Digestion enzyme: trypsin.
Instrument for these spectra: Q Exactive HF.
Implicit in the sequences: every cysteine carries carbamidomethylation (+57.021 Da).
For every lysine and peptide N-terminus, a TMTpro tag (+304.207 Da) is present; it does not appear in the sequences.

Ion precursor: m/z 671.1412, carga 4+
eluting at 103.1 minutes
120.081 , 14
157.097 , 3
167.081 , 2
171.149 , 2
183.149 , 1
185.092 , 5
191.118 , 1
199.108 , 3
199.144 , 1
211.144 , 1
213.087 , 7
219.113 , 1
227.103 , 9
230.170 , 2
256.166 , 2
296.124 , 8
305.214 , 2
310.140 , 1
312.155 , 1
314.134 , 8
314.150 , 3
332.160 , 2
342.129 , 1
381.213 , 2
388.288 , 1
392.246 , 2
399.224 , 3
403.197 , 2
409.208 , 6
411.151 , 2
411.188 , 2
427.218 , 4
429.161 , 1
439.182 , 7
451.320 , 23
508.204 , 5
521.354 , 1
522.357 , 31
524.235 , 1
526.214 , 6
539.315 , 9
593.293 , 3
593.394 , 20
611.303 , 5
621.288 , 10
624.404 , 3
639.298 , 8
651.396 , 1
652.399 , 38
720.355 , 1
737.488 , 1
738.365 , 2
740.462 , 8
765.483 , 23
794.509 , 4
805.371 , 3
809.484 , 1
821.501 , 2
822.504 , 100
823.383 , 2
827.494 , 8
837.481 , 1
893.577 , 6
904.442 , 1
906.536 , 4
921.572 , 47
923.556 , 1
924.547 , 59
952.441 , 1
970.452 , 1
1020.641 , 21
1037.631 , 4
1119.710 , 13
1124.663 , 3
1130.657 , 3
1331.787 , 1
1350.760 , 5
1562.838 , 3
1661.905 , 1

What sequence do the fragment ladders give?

The precursor sits at m/z 671.1412 with charge 4+, so the neutral mass is 2680.536 Da.

y ladder from the C-terminus, baseline water + proton = 19.018:
y1 451.320: +432.302 = K(+304.21)
y2 522.357: +71.037 = A
y3 593.394: +71.037 = A
y4 740.462: +147.068 = F
y5 827.494: +87.032 = S
y6 924.547: +97.053 = P
y7 1037.631: +113.084 = L/I
y8 1124.663: +87.032 = S
y10 1350.760: +226.097 = a gap consistent with E + P
y12 1562.838: +212.078 = a gap consistent with D + P
y13 1661.905: +99.067 = V
Delta (MH+ - last y): 1019.64 = an open gap

Here is the b series, read from the N-terminus and starting from a proton (1.007):
b1 392.246: +391.239 = S with the terminal +304.21
b2 539.315: +147.069 = F
b3 652.399: +113.084 = L/I
b4 765.483: +113.084 = L/I
b5 822.504: +57.021 = G
b6 921.572: +99.068 = V
b7 1020.641: +99.069 = V
b8 1119.710: +99.069 = V
b10 1331.787: +212.077 = a gap consistent with D + P

Combined: SFLLGVVV[212.077 Da][226.097 Da]SLPSFAAK. These steps give only the mass of each gap. Each L may be isoleucine.

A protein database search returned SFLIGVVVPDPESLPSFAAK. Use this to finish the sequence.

212.077 = PD (calculated 212.080)
226.097 = PE (calculated 226.095)
Calculated mass 2680.534 Da; observed 2680.536 Da.

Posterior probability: 99%
Peak assignments: y1 451.320; y2 522.357; y3 593.394; y4 740.462; y5 827.494; y6 924.547; y7 1037.631; y8 1124.663; y10 1350.760; y12 1562.838; y13 1661.905; b1 392.246; b2 539.315; b3 652.399; b4 765.483; b5 822.504; b6 921.572; b7 1020.641; b8 1119.710; b10 1331.787; y5-H2O 809.484; y6-H2O 906.536; a3 624.404; a4 737.488; a5 794.509; a6 893.577; internal GV 157.097; internal PS-H2O 167.081; internal VV-CO 171.149; internal LP-CO 183.149; internal PS 185.092; internal FA-CO 191.118; internal PE-CO 199.108; internal VV 199.144; internal LP 211.144; internal PD 213.087; internal FA 219.113; internal PE 227.103; internal GVV 256.166; internal PES-H2O 296.124; internal PDP 310.140; internal VPD 312.155; internal PES 314.134; internal PSF-H2O 314.150; internal PSF 332.160; internal DPE 342.129; internal PSFA 403.197; internal VPDP 409.208; internal PESL 427.218; internal DPES 429.161; internal PDPE 439.182; internal PDPES 526.214; internal PESLPS 611.303; internal PDPESL 639.298; imm. F 120.081; tag ion 305.214